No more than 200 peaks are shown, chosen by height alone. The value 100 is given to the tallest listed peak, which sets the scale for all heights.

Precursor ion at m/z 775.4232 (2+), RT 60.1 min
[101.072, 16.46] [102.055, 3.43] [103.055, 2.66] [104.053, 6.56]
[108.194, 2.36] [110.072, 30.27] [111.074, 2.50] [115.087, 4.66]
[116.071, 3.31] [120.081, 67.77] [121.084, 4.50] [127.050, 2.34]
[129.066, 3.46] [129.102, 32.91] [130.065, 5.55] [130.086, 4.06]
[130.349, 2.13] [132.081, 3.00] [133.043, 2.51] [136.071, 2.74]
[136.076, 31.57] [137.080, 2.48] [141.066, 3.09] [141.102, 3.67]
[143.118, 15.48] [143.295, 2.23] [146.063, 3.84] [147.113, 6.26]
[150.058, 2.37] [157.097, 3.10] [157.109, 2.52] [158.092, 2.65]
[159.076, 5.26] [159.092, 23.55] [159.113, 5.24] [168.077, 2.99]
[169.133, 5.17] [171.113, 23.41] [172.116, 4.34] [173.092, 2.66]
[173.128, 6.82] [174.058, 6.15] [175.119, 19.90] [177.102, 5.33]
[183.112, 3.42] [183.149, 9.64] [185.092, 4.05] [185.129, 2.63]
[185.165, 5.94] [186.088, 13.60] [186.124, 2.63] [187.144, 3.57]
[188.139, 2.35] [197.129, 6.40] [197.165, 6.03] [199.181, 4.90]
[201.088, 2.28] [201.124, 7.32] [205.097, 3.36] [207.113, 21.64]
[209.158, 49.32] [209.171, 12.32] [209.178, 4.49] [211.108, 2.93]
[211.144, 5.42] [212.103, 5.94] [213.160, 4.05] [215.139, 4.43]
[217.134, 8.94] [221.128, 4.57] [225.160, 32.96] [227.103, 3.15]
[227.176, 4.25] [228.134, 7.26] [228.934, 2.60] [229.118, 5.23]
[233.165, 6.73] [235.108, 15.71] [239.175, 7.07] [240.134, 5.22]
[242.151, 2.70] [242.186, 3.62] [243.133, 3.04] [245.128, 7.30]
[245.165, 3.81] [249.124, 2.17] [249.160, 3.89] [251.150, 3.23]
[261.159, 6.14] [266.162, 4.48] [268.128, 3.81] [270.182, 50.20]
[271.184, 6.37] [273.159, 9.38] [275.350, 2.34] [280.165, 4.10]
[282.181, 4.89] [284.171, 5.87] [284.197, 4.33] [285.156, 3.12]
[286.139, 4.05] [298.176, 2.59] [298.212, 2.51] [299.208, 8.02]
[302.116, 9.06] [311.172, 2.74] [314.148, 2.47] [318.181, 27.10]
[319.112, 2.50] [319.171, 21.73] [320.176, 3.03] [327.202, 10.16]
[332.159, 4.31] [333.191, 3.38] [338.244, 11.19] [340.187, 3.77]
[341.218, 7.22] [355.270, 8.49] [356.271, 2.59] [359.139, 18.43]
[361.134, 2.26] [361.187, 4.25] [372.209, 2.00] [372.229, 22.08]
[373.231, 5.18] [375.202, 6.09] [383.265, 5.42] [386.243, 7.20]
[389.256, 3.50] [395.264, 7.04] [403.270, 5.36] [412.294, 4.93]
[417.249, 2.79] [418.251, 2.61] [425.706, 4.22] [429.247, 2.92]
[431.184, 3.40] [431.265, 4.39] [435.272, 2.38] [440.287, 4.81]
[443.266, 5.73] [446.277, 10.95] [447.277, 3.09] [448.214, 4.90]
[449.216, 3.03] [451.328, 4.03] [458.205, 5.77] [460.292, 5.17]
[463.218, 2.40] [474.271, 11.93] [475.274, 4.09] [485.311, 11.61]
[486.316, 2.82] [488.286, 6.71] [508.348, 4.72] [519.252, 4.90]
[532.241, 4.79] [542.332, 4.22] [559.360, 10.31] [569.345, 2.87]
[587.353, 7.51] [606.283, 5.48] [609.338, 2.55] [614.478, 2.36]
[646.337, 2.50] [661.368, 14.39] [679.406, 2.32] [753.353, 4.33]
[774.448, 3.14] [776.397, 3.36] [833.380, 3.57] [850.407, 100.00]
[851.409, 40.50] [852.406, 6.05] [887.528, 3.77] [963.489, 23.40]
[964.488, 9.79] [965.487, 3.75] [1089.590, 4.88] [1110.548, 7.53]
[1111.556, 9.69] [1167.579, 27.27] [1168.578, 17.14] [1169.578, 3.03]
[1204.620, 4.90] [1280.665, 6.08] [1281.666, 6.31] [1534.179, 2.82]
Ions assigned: y1 at 175.119; y3 at 319.171; y4 at 448.214; y5 at 519.252; y6 at 606.283; y7 at 753.353; y8 at 850.407; y8++ at 425.706; y9 at 963.489; y10 at 1110.548; y11 at 1167.579; y12 at 1280.665; b2 at 171.113; b3 at 270.182; b4 at 383.265; b5 at 440.287; b6 at 587.353; y1-H2O at 157.109; y1-NH3 at 158.092; y2-NH3 at 245.128; y4-NH3 at 431.184; y8-NH3 at 833.380; b6-H2O at 569.345; a2 at 143.118; a3 at 242.186; a4 at 355.270; a5 at 412.294; a6 at 559.360; int(PFS-H2O) at 314.148; int(LGF) at 318.181; int(GVLG) at 327.202; int(PFS) at 332.159; int(VLGF) at 417.249; int(LGFL) at 431.265; int(PFSAE) at 532.241; E immonium at 102.055; F immonium at 120.081; F immonium isotope at 121.084; b2 isotope at 172.116; b3 isotope at 271.184; y3 isotope at 320.176; a4 isotope at 356.271; y4 isotope at 449.216; y8 isotope at 851.409; y8 2nd isotope at 852.406; y9 isotope at 964.488; y9 2nd isotope at 965.487; y10 isotope at 1111.556; y11 isotope at 1168.578; y11 2nd isotope at 1169.578; y12 isotope at 1281.666
Best match: LGVLGFLPFSAEGSR
How sure: 0.99
Lower-ranked matches: none
Modifications: none
Elemental formula: C72H112N18O20
Calculated monoisotopic mass: 1548.8300 Da
Precursor neutral mass: 1548.832 Da
Likely interfering peptide: AYIDSDLLPELFR (2+), giving b2 at 235.108; y3 at 435.272; b4 at 463.218; y5 at 661.368; y6 at 774.448; y7 at 887.528; y9 at 1089.590; y10 at 1204.620

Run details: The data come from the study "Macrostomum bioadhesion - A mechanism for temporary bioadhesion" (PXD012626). The sample under study is from Macrostomum lignano. Experimental condition: strain: DV1. The proteins were cleaved with trypsin. Spectra from Q Exactive, fragmentation method HCD.